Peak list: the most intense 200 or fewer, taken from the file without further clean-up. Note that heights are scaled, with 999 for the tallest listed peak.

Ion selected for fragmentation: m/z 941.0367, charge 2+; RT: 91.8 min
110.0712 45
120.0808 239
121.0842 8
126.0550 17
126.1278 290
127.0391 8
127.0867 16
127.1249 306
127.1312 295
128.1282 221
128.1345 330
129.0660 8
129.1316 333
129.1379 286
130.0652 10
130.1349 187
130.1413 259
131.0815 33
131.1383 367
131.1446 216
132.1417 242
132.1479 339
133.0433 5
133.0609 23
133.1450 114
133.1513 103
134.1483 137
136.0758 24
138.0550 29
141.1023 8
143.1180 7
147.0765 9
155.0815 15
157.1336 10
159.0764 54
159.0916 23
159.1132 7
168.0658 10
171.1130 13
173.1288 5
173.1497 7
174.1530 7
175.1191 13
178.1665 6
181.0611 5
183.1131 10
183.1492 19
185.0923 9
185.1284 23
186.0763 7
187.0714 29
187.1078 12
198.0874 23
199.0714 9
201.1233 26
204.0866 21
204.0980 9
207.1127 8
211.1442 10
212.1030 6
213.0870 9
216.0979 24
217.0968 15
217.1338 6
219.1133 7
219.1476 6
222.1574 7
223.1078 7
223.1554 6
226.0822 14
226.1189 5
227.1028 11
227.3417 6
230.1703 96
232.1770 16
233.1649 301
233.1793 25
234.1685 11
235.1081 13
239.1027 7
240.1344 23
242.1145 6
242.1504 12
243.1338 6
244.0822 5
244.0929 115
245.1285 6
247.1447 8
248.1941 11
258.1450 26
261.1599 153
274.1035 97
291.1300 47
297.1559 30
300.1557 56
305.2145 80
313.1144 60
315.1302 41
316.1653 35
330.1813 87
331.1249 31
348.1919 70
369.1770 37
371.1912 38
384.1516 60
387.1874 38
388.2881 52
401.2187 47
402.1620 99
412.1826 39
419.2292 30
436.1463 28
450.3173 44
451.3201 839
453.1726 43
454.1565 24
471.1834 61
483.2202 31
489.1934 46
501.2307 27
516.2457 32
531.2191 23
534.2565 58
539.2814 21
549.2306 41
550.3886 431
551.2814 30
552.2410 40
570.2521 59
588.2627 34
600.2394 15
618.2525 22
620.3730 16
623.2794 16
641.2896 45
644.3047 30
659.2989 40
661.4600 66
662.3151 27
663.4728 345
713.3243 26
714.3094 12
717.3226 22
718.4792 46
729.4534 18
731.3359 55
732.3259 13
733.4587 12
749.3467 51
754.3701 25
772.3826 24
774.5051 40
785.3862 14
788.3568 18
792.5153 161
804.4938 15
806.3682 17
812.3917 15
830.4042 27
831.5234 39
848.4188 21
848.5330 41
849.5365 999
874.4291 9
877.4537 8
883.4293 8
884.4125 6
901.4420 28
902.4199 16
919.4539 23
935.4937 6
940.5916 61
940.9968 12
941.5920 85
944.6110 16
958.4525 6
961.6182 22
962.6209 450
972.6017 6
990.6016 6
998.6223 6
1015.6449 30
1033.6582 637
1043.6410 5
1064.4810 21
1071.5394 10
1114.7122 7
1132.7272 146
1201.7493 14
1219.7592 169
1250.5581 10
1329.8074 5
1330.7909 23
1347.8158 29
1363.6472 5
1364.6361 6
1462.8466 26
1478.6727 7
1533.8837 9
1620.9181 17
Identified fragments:
451.3201,y1
550.3886,y2
663.4728,y3
792.5153,y4
849.5365,y5
962.6209,y6
1033.6582,y7
1132.7272,y8
1219.7592,y9
1347.8158,y10
1462.8466,y11
1533.8837,y12
1620.9181,y13
261.1599,b2
348.1919,b3
419.2292,b4
534.2565,b5
662.3151,b6
749.3467,b7
848.4188,b8
919.4539,b9
774.5051,y4-H2O
831.5234,y5-H2O
944.6110,y6-H2O
1015.6449,y7-H2O
1114.7122,y8-H2O
1201.7493,y9-H2O
1329.8074,y10-H2O
1330.7909,y10-NH3
330.1813,b3-H2O
401.2187,b4-H2O
516.2457,b5-H2O
644.3047,b6-H2O
731.3359,b7-H2O
732.3259,b7-NH3
830.4042,b8-H2O
901.4420,b9-H2O
902.4199,b9-NH3
1071.5394,b11-H2O
233.1649,a2
131.0815,int SA-CO
143.1180,int VA-CO
157.1336,int AL-CO
159.0764,int SA
159.1132,int SV-CO
171.1130,int VA
173.1288,int IS-CO
183.1131,int IS-H2O
185.1284,int AL
187.0714,int AD
187.1078,int SV
198.0874,int QS-H2O
201.1233,int IS
216.0979,int QS
240.1344,int SVA-H2O
242.1504,int ALG
243.1338,int EL
244.0929,int DQ
258.1450,int SVA
274.1035,int SAD
300.1557,int LGE
313.1144,int DQS-H2O
315.1302,int ADQ
331.1249,int DQS
371.1912,int ALGE
387.1874,int ISAD
402.1620,int SADQ
120.0808,Imm-F
305.2145,cleaved tag
126.1278,reporter
127.1249,reporter
127.1312,reporter
128.1282,reporter
128.1345,reporter
129.1316,reporter
129.1379,reporter
130.1349,reporter
130.1413,reporter
131.1383,reporter
131.1446,reporter
132.1417,reporter
132.1479,reporter
133.1450,reporter
133.1513,reporter
134.1483,reporter
121.0842,Imm-F 13C
234.1685,a2 13C
Best candidate: FISADQSVALGELVK[+304.2071]
Match probability: 99%
Elemental formula: C79[13C]7H142N18[15N]2O26
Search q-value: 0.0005
Protein's organism: Rattus norvegicus
Precursor neutral mass: 1880.059 Da
Order not shown by the fragments: F1-I2

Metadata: Sampled organism(s): Rattus norvegicus. Conditions of this sample: material: hippocampus; time: young adult (8 weeks old at start); tmt mix: ethanol gavage and water gavage rats; fraction: 1. Proteolysis: trypsin. Instrument | Q Exactive HF.